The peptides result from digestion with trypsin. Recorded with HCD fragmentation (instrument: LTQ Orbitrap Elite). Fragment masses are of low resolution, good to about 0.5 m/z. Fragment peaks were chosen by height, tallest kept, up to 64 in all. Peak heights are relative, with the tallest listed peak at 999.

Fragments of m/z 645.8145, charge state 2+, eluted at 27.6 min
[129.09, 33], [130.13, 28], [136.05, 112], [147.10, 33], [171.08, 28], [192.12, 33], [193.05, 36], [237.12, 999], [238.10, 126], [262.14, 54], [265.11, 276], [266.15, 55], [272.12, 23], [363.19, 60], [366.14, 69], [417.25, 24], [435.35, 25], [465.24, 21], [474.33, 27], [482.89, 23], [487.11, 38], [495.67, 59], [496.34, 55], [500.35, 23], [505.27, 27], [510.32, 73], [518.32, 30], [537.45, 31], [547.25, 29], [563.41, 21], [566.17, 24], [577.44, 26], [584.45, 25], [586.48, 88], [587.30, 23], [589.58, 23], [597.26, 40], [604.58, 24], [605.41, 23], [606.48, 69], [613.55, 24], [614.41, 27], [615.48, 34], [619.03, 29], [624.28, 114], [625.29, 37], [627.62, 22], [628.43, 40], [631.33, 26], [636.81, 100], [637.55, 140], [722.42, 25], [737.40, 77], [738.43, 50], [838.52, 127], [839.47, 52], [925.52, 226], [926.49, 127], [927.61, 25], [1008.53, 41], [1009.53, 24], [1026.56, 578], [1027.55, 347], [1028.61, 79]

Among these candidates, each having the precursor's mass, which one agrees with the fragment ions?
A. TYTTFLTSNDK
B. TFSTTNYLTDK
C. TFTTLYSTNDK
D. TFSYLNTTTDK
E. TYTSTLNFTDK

Option E.

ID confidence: 99%
Peak identities: a2 (237.12), y9 (1026.56), y9 13C (1027.55), b2 (265.11), y8 (925.52), y7 (838.52), y8 13C (926.49), y5 (624.28), imm Y (136.05), precursor-H2O++ (636.81), y10-H2O++ (586.48), y6 (737.40), y4 (510.32), b3 (366.14), y3 (363.19), y2 (262.14), y7 13C (839.47), y9-H2O (1008.53), y5 13C (625.29), y1-H2O (129.09), y1 (147.10)